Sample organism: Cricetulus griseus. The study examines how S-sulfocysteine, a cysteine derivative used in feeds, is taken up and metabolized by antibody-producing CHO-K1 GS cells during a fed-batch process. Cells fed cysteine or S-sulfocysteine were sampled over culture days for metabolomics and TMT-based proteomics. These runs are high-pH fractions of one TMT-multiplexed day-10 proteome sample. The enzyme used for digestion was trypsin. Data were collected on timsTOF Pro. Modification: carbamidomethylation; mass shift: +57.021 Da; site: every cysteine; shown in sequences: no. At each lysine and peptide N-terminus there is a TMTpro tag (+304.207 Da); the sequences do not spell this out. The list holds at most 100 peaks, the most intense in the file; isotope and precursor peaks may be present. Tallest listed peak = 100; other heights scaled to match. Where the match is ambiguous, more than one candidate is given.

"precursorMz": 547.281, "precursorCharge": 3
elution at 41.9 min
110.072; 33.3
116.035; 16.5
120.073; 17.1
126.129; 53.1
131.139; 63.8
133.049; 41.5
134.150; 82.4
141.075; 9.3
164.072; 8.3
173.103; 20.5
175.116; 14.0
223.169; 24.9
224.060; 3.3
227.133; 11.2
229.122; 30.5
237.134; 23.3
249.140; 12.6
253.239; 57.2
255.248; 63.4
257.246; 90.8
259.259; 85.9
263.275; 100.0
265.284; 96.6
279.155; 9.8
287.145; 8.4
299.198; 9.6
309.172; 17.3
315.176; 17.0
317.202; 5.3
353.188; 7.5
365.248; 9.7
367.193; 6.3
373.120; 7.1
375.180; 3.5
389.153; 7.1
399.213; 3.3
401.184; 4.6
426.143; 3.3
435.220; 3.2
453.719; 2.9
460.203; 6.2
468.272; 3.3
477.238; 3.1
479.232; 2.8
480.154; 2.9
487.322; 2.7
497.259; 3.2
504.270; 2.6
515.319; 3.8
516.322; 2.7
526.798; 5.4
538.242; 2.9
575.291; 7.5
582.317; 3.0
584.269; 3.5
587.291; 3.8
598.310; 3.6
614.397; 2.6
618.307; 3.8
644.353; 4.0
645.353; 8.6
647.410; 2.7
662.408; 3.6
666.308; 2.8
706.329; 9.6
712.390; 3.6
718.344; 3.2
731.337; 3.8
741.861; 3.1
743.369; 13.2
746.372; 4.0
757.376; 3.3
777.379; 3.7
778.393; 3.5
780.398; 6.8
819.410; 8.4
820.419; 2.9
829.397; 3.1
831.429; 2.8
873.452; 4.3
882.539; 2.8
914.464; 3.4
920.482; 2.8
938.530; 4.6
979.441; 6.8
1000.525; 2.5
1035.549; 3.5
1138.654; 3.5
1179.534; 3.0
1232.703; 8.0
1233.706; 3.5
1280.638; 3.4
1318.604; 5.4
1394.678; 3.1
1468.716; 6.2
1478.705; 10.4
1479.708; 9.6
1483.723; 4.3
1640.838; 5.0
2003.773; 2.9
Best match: RAECLTQCAAR (fairly high)
Mods: only the fixed ones
Formula: C59[13C]7H115N21[15N]2O21S2
Matched intensity: 20%
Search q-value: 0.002
From protein: procollagen-proline 3-dioxygenase (P3h3, A0A8C2LBU3)
Position in protein: 120-130
Organism: Cricetulus griseus
Precursor neutral mass: 1638.821 Da
Marked peaks: reporter ion (134.150), reporter ion (131.139), reporter ion (126.129), y_1 (175.116), y_6 (706.329), y_7 (819.410), y_8 (979.441), y_4-NH3 (460.203), b_2-NH3 (515.319), b_6 (1035.549), b_9 (1394.678), y_10 (1179.534), b_7^2 (582.317), precursor^2 (820.419), b_2-NH3 M+1 (516.322)